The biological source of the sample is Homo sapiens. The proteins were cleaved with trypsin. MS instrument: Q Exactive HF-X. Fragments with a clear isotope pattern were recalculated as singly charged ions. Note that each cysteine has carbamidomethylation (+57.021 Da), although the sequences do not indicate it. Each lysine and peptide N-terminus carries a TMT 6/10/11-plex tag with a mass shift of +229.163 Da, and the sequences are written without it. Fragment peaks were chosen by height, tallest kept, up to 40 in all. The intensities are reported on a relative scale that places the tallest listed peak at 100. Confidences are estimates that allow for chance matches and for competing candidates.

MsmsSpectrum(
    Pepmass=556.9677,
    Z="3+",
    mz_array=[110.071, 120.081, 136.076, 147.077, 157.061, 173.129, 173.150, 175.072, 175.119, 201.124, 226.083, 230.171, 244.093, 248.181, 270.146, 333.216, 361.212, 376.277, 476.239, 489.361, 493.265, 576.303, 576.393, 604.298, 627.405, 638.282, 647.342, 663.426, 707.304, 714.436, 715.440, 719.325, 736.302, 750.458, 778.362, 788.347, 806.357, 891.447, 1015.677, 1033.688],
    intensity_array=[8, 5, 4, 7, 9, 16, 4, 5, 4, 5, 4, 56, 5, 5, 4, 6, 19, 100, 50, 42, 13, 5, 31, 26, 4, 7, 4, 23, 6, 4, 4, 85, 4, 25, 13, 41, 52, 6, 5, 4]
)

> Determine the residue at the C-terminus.
Lysine, i.e. K.

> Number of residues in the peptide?
It has 11 residues.

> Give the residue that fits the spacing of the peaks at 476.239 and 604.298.
Delta = 128.059; match: glutamine (Q) (residue mass 128.059).

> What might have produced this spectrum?
MDQDSLSSSLK - 99%

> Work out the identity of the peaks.
376.277  y1
489.361  y2
576.393  y3
663.426  y4
750.458  y5
361.212  b1
476.239  b2
604.298  b3
719.325  b4
806.357  b5
788.347  b5-H2O
333.216  a1
576.303  a3
778.362  a5
147.077  SS-CO internal
157.061  SS-H2O internal
173.129  SL-CO internal
175.072  SS internal
201.124  SL internal
244.093  DQ internal
230.171  intact tag

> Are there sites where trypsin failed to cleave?
No, none.